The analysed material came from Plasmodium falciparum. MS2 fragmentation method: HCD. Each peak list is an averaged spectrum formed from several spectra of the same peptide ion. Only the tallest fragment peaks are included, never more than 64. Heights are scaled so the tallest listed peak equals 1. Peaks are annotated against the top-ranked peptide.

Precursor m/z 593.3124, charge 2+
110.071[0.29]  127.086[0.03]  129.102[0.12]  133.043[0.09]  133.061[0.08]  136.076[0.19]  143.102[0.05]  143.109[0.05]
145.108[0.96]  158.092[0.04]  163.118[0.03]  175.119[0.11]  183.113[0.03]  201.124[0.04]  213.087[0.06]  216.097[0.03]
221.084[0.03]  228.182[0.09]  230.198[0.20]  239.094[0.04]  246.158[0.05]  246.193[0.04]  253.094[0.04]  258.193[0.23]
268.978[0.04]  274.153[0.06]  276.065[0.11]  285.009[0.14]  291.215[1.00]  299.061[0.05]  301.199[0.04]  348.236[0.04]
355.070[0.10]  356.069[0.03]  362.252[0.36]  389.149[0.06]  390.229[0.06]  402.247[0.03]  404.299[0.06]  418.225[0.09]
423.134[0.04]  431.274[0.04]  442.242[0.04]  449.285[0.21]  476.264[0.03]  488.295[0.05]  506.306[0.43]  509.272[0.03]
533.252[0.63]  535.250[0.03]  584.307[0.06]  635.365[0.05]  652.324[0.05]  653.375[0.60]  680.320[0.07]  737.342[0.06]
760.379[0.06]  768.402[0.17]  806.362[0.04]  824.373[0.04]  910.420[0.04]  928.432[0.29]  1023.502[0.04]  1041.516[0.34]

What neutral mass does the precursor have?
The value is 1184.610 Da, the product of (m/z − 1.00728) and 2.

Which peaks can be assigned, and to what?
m/z 133.04: Imm-C(cam)
m/z 145.11: intact tag
m/z 216.10: internal GSA
m/z 230.20: a1
m/z 258.19: b1
m/z 276.07: internal C[Carbamidomethyl]D
m/z 291.22: y1
m/z 362.25: y2
m/z 390.23: a2
m/z 418.23: b2
m/z 423.13: internal C[Carbamidomethyl]DF
m/z 431.27: y3-H2O
m/z 449.29: y3
m/z 488.30: y4-H2O
m/z 506.31: y4
m/z 533.25: b3
m/z 584.31: prec-H2O^2+
m/z 635.37: y5-H2O
m/z 652.32: a4
m/z 653.38: y5
m/z 680.32: b4
m/z 737.34: b5
m/z 768.40: y6
m/z 806.36: b6-H2O
m/z 824.37: b6
m/z 910.42: y7-H2O
m/z 928.43: y7

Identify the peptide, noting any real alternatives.
- [iTRAQ4plex]-LC[Carbamidomethyl]DFGSAK[iTRAQ4plex], 0.99